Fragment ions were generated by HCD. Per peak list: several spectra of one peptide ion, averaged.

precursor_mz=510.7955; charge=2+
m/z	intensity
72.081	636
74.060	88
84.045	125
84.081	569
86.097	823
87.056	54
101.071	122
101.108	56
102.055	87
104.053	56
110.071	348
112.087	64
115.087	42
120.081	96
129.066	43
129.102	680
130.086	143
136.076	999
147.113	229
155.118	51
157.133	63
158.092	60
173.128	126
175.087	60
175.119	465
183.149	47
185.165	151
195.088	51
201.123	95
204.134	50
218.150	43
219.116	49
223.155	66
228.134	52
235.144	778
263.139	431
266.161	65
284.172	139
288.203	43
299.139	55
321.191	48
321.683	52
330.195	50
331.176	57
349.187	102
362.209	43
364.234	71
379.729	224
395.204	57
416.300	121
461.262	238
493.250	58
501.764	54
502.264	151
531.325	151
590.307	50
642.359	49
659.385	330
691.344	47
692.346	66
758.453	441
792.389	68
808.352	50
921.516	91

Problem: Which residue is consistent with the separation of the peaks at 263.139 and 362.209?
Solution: The gap equals 99.070 and corresponds to valine (V), which has a residue mass of 99.068.

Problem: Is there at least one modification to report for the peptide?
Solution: No reportable modification.

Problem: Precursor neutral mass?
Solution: 1019.576 Da, where the mass equals 2 times (m/z − 1.00728).

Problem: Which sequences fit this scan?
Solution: VYVQDKLR
Chance of being right: 0.99

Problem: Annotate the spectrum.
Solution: 175.119 -> y1 | 288.203 -> y2 | 416.300 -> y3 | 531.325 -> y4 | 659.385 -> y5 | 330.195 -> y5^2 | 758.453 -> y6 | 379.729 -> y6^2 | 921.516 -> y7 | 461.262 -> y7^2 | 263.139 -> b2 | 362.209 -> b3 | 158.092 -> y1-NH3 | 642.359 -> y5-NH3 | 321.191 -> y5-H2O^2 | 321.683 -> y5-NH3^2 | 235.144 -> a2 | 228.134 -> int VQ | 72.081 -> imm V | 84.045 -> imm Q-NH3 | 84.081 -> imm K-NH3 | 86.097 -> imm L/I | 101.071 -> imm Q | 101.108 -> imm K | 112.087 -> imm R-NH3 | 136.076 -> imm Y

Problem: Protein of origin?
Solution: Sulfite reductase [NADPH] flavoprotein alpha-component (cysJ, P38038), residues 526 to 533.